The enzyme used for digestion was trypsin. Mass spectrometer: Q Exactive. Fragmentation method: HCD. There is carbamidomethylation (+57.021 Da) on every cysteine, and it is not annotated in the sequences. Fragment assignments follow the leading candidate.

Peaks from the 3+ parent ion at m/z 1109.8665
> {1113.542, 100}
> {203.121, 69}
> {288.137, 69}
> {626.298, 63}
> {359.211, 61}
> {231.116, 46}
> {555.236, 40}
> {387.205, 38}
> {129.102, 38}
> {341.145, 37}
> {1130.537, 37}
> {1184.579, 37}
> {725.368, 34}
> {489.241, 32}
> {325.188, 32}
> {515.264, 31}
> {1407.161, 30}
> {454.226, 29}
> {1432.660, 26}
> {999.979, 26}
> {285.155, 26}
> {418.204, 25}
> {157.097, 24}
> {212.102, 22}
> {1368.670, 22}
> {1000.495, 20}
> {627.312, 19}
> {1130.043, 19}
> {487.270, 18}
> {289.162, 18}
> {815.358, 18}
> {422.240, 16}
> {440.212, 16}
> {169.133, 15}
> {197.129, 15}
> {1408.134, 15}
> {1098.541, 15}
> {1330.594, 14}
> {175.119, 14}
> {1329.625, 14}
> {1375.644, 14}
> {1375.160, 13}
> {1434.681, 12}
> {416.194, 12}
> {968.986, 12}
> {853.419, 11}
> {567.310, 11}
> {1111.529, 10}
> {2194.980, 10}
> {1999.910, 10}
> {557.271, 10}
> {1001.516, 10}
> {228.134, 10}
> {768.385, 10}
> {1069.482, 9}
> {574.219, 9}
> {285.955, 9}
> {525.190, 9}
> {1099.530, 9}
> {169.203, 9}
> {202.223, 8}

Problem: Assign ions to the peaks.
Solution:
* 175.12 = y_1
* 289.16 = y_2
* 418.20 = y_3
* 489.24 = y_4
* 626.30 = y_5
* 725.37 = y_6
* 853.42 = y_7
* 1113.54 = y_9
* 557.27 = y_9^2+
* 1184.58 = y_10
* 1432.66 = y_12
* 999.98 = y_17^2+
* 1130.04 = y_19^2+
* 1407.16 = y_24^2+
* 231.12 = b_2
* 288.14 = b_3
* 387.21 = b_4
* 515.26 = b_5
* 1368.67 = y_12-64
* 1375.16 = y_24-64^2+
* 203.12 = a_2
* 359.21 = a_4
* 487.27 = a_5
* 129.10 = int. VG-28
* 157.10 = int. VG
* 169.13 = int. PV-28
* 197.13 = int. PV
* 212.10 = int. PN
* 228.13 = int. VQ
* 285.16 = int. GVQ
* 325.19 = int. VQP
* 341.15 = int. PNE
* 440.21 = int. PVQD
* 454.23 = int. PNEL
* 555.24 = int. PVQDD
* 567.31 = int. PNELI
* 1130.54 = y_19^2+ isotope

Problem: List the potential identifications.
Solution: MVGVQPVQDDPYPNELITM[+15.9949]APYQVHAENR, probability 99%

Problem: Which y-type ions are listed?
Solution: y1, y2, y3, y4, y5, y6, y7, y9, y10, y12, y17, y19 and y24.

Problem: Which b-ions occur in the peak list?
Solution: b2, b3, b4 and b5.